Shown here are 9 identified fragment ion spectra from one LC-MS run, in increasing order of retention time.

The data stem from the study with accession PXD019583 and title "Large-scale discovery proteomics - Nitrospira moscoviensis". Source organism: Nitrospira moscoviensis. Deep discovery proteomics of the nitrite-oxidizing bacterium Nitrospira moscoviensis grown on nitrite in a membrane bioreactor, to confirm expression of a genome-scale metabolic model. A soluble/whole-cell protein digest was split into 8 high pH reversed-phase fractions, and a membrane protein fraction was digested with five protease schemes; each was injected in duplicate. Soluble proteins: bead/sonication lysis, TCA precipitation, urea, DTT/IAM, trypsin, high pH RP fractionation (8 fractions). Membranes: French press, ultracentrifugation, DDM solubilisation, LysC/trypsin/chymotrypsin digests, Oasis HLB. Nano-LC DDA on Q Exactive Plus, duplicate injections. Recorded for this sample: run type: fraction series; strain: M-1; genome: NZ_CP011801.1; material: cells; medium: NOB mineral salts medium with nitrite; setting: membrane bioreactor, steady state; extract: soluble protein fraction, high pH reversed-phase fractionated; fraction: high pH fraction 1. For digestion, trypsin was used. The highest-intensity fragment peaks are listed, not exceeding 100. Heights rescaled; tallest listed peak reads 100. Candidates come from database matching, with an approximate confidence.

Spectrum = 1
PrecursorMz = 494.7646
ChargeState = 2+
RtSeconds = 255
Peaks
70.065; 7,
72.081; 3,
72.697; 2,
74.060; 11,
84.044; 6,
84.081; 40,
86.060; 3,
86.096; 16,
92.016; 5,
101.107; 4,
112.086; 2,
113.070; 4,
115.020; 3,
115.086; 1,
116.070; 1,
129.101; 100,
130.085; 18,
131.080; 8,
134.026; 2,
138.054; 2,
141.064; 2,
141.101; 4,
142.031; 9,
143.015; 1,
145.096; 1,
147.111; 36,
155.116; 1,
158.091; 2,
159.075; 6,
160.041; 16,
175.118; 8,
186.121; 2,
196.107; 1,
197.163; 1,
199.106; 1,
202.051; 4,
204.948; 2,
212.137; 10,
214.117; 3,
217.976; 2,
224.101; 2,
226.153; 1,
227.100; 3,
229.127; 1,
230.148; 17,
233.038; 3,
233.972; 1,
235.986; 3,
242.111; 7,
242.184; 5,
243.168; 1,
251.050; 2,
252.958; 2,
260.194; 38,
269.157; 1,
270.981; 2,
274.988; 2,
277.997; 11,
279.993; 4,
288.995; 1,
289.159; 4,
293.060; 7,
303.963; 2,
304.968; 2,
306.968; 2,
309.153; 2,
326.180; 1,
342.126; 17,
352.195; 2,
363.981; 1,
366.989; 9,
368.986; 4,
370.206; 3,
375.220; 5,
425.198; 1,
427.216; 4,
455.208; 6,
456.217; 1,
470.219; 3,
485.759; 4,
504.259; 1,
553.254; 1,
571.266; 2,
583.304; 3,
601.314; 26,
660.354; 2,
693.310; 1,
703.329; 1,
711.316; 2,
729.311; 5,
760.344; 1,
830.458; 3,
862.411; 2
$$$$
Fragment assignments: 70.065 (P immonium), 74.060 (T immonium), 84.044 (E-H2O immonium), 84.081 (K-NH3 immonium), 86.096 (L/I immonium), 101.107 (K immonium), 129.101 (y1-H2O), 130.085 (y1-NH3), 131.080 (a2), 141.064 (b2-H2O), 147.111 (y1), 159.075 (b2), 242.111 (b3-H2O), 242.184 (y2-H2O), 243.168 (y2-NH3), 260.194 (y2), 342.126 (internal PED), 370.206 (b4-H2O), 375.220 (y3), 455.208 (internal PEDL), 470.219 (internal KPED), 485.759 (precursor-H2O++), 504.259 (y4), 583.304 (y5-H2O), 601.314 (y5), 830.458 (y7)
Candidate peptides:
1. GTTKPEDLK: high
Source protein: AsmA domain-containing protein (NITMOv2_0201, A0A0K2G6P0)

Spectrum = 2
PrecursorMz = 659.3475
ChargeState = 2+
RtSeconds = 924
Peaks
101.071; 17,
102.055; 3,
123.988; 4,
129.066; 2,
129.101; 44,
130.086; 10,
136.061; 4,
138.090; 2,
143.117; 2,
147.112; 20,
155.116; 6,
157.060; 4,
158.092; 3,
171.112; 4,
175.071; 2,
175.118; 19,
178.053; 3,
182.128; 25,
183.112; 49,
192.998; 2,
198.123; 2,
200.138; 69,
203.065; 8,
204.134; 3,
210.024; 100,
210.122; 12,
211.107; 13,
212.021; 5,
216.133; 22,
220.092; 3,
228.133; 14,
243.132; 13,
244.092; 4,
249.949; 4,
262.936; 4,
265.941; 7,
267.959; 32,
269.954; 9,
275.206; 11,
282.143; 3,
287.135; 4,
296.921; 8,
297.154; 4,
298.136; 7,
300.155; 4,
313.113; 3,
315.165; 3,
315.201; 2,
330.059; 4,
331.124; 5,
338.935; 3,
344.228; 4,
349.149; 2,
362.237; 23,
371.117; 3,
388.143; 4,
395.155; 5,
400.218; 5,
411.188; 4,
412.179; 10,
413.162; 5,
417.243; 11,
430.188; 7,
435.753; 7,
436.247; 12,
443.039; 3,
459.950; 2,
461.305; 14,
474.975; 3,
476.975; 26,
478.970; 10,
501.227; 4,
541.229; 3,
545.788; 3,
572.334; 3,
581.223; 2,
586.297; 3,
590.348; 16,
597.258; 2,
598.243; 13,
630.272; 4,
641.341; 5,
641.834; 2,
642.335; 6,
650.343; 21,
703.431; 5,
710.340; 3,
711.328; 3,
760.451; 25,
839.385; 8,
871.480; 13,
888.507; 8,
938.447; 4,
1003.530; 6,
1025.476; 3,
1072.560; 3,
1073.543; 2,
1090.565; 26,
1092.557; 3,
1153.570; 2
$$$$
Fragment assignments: 101.071 (a1), 102.055 (E immonium), 129.101 (y1-H2O), 130.086 (y1-NH3), 143.117 (internal GI-CO), 147.112 (y1), 171.112 (internal GI), 175.071 (internal SD-CO), 198.123 (internal SK-H2O), 200.138 (a2), 203.065 (internal SD), 210.122 (b2-H2O), 211.107 (b2-NH3), 216.133 (internal SK), 228.133 (b2), 243.132 (internal IE), 244.092 (internal DQ), 275.206 (y2), 282.143 (internal GIE-H2O), 297.154 (b3-H2O), 298.136 (b3-NH3), 300.155 (internal GIE), 313.113 (internal SDQ-H2O), 315.165 (b3), 315.201 (internal VSK), 331.124 (internal SDQ), 344.228 (y3-H2O), 362.237 (y3), 388.143 (internal SDQG), 412.179 (b4-H2O), 413.162 (b4-NH3), 430.188 (b4), 435.753 (y8-H2O++), 436.247 (y8-NH3++), 461.305 (y4), 545.788 (y10++), 572.334 (y5-H2O), 586.297 (b11++), 590.348 (y5), 597.258 (b6-H2O), 598.243 (b6-NH3), 650.343 (precursor-H2O++), 703.431 (y6), 710.340 (b7-H2O), 711.328 (b7-NH3), 760.451 (y7), 839.385 (b8-H2O), 871.480 (y8-NH3), 888.507 (y8), 938.447 (b9-H2O), 1003.530 (y9), 1025.476 (b10-H2O), 1072.560 (y10-H2O), 1073.543 (y10-NH3), 1090.565 (y10), 1153.570 (b11-H2O)
Candidate peptides:
1. QVSDQGIEVSKK: high
Source protein: Uncharacterized protein (NITMOv2_3600, A0A0K2GHA6)

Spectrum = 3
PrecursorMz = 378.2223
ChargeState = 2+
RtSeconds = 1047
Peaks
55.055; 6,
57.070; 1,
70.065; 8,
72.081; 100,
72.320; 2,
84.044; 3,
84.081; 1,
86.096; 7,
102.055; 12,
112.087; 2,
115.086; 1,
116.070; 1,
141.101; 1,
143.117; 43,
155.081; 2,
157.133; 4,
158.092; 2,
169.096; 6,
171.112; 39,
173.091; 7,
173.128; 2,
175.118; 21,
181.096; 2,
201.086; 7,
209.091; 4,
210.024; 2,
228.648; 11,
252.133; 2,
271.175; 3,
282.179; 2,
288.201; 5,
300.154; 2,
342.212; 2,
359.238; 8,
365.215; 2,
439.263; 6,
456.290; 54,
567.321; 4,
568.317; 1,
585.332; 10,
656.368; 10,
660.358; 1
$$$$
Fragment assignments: 70.065 (P immonium), 72.081 (V immonium), 84.044 (E-H2O immonium), 86.096 (L/I immonium), 102.055 (E immonium), 112.087 (R-NH3 immonium), 141.101 (internal PA-CO), 143.117 (a2), 158.092 (y1-NH3), 169.096 (internal PA), 171.112 (b2), 173.091 (internal AE-CO), 175.118 (y1), 201.086 (internal AE), 228.648 (y4++), 271.175 (y2-NH3), 282.179 (internal PAI), 288.201 (y2), 300.154 (b3), 342.212 (y3-NH3), 359.238 (y3), 439.263 (y4-NH3), 456.290 (y4), 567.321 (y5-H2O), 585.332 (y5), 656.368 (y6)
Candidate peptides:
1. VAEPAIR: high
Source protein: Lon protease (lon, A0A0K2GGH6)

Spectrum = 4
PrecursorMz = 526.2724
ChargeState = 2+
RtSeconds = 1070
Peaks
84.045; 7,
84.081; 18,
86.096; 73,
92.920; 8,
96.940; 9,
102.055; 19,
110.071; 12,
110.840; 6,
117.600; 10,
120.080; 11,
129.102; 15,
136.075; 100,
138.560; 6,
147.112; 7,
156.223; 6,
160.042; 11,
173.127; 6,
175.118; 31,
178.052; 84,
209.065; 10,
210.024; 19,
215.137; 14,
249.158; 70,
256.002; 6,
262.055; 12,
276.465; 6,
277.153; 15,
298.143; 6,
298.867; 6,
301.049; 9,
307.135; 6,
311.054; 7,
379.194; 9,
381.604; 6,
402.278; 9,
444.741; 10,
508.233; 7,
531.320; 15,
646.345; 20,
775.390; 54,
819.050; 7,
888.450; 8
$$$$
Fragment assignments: 84.045 (E-H2O immonium), 84.081 (K-NH3 immonium), 86.096 (L/I immonium), 102.055 (E immonium), 136.075 (Y immonium), 175.118 (y1), 249.158 (a2), 277.153 (b2), 379.194 (y6-H2O++), 402.278 (y3), 444.741 (y7++), 531.320 (y4), 646.345 (y5), 775.390 (y6)
Candidate peptides:
1. YLEDEKVR: high
Source protein: Mercuric reductase (merA, A0A0K2GIB4)

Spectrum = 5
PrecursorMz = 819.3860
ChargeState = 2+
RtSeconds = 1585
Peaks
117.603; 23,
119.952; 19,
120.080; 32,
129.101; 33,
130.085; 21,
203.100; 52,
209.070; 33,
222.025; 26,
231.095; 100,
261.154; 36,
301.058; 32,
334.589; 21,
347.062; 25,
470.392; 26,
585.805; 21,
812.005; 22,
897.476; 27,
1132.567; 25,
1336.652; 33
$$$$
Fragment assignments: 120.080 (F immonium), 129.101 (y1-H2O), 130.085 (y1-NH3), 203.100 (a2), 231.095 (b2), 261.154 (y2), 1132.567 (y9), 1336.652 (y11)
Candidate peptides:
1. TEAGFEESQREINK: fairly high
Source protein: DNA-directed RNA polymerase subunit alpha (rpoA, A0A0K2G9L2)

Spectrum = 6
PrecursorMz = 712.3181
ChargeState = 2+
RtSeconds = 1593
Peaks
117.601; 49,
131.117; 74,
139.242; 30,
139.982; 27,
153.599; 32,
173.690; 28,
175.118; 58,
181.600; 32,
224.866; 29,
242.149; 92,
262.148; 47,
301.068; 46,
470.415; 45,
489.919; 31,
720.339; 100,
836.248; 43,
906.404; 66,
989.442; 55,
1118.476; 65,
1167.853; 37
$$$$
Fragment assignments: 175.118 (y1), 242.149 (b2), 262.148 (y2), 720.339 (y6), 906.404 (y8), 989.442 (y9-CH4SO), 1118.476 (y10-CH4SO)
Candidate peptides:
1. IQEM[+15.9949]GESEIESR: fairly high
Source protein: Transcriptional repressor NrdR (nrdR, A0A0K2G6T1)

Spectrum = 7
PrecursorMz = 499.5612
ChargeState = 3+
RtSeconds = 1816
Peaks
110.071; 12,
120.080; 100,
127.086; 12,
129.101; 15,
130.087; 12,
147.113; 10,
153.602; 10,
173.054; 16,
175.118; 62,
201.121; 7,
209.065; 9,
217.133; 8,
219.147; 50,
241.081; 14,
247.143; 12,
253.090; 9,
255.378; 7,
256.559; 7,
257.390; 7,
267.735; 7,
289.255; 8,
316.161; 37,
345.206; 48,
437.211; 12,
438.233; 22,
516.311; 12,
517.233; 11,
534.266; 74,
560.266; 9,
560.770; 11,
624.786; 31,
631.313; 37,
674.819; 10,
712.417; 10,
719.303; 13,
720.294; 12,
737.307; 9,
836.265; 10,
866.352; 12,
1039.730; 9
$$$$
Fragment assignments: 110.071 (H immonium), 120.080 (F immonium), 173.054 (internal DG), 175.118 (y1), 253.090 (internal HD), 316.161 (y5++), 437.211 (y3), 517.233 (y4-NH3), 534.266 (y4), 631.313 (y5), 719.303 (b7-H2O), 720.294 (b7-NH3), 737.307 (b7), 866.352 (b8)
Candidate peptides:
1. QLHDGGEEPPFDR: fairly high
Source protein: Protein TolQ (tolQ, A0A0K2GHI7)

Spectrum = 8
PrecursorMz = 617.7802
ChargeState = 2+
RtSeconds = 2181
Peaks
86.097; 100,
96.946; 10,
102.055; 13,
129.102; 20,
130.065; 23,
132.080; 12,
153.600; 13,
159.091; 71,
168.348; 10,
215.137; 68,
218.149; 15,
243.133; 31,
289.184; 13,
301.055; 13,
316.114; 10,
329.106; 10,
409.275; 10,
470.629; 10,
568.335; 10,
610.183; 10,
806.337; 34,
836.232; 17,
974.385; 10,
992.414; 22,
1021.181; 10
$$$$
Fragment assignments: 86.097 (L/I immonium), 102.055 (E immonium), 129.102 (y1-H2O), 159.091 (W immonium), 215.137 (a2), 218.149 (y2), 243.133 (b2), 289.184 (y3), 806.337 (y8), 992.414 (y9)
Candidate peptides:
1. IEWGTDDEAAK: fairly high
Source protein: Pyridoxamine 5'-phosphate oxidase N-terminal domain-containing protein (NITMOv2_1496, A0A0K2GBG9)

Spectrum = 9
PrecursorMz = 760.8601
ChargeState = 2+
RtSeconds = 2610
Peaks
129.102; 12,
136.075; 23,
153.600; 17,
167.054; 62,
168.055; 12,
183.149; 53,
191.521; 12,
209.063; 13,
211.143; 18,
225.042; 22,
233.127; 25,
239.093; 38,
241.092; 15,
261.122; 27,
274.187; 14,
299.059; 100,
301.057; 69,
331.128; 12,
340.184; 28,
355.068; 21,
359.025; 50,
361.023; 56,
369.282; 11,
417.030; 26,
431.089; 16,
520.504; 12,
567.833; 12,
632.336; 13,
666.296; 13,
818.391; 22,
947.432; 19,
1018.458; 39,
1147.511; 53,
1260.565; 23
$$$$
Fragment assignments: 136.075 (Y immonium), 233.127 (a2), 261.122 (b2), 274.187 (y2), 340.184 (internal PIE), 632.336 (y5), 818.391 (y7), 947.432 (y8), 1018.458 (y9), 1147.511 (y10)
Candidate peptides:
1. YPIEAEADQTEVR: high
Source protein: DUF4340 domain-containing protein (NITMOv2_1172, A0A0K2G9H5)